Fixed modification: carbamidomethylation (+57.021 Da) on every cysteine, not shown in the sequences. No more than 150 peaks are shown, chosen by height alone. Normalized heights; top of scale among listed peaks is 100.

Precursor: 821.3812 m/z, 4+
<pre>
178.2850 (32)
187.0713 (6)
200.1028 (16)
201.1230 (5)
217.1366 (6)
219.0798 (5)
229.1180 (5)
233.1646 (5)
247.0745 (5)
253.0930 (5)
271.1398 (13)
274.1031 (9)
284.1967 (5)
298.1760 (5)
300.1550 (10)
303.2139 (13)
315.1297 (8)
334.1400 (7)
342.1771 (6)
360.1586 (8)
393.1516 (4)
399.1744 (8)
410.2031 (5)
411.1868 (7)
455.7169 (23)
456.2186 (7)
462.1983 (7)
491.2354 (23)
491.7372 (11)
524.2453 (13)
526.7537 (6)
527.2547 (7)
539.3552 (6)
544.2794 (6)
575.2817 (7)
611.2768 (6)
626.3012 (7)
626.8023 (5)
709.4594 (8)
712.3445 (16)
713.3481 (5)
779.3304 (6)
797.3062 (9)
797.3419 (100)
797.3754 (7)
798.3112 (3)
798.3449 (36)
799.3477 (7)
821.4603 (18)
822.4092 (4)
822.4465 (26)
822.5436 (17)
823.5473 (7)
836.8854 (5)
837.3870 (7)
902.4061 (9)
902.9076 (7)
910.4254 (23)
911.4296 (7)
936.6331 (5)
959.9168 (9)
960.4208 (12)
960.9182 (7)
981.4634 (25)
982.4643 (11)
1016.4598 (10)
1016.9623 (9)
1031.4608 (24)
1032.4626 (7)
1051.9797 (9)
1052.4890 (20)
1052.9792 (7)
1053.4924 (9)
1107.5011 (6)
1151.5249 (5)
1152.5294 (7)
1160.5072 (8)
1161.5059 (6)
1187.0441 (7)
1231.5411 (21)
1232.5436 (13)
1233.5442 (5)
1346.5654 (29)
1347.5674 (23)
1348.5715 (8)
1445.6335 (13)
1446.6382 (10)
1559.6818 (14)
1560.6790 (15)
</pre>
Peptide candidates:
  HDGTISADIAAQALDMLNVDAEGFDYMDRK, 99%
Elemental formula: C139H216N38O50S2 | Theoretical neutral mass: 3281.4969 Da | Intensity explained: 79% | Bond coverage: 20 of 29 | Neutral mass: 3281.496 Da | Residues whose order the peaks leave open: H1-D2, G3-I5, A7-D8, G23-D25, Y26-D28, R29-K30
What each peak is: y2 303.2139, y5 712.3445, y8 1031.4608, y9 1160.5072, y10 1231.5411, y10(3+) 411.1868, y11 1346.5654, y12 1445.6335, y13 1559.6818, y14(2+) 836.8854, y15(2+) 902.4061, y16(2+) 959.9168, y17(2+) 1016.4598, y18(2+) 1051.9797, y20(2+) 1151.5249, y21(2+) 1187.0441, b2 253.0930, b5 524.2453, b6 611.2768, b8 797.3419, b8(2+) 399.1744, b9 910.4254, b9(2+) 455.7169, b10 981.4634, b10(2+) 491.2354, b11(2+) 526.7537, b13(2+) 626.3012, y19-17(2+) 1107.5011, b4-18 393.1516, b8-18 779.3304, internal AD 187.0713, internal AQ 200.1028, internal IS 201.1230, internal DM-28 219.0798, internal DI 229.1180, internal DM 247.0745, internal AAQ 271.1398, internal DGT 274.1031, internal ADI 300.1550, internal EGF 334.1400, internal AAQA 342.1771, internal LDM 360.1586, b9(2+)+i 456.2186, b10(2+)+i 491.7372, b11(2+)+i 527.2547, b13(2+)+i 626.8023, y5+i 713.3481, b8+i 798.3449, b8+2i 799.3477, y14(2+)+i 837.3870, y15(2+)+i 902.9076, b9+i 911.4296, y16(2+)+i 960.4208, y16(2+)+2i 960.9182, b10+i 982.4643, y17(2+)+i 1016.9623, y8+i 1032.4626, y18(2+)+i 1052.4890, y9+i 1161.5059, y10+i 1232.5436, y10+2i 1233.5442, y11+i 1347.5674, y11+2i 1348.5715, y12+i 1446.6382, y13+i 1560.6790

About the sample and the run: The biological source of the sample is Escherichia coli. The sample: run type: fraction series; strain: K12; material: affinity pull-down eluate from cell lysate; genotype: SPA-tagged nusG; treatment: anti-FLAG pull-down, bait NusG; extract: sulfo-SDA crosslinked tryptic peptides, peptide size exclusion fraction; fraction: SEC fraction 06. Digested with trypsin. Mass spectrometer: Orbitrap Fusion Lumos.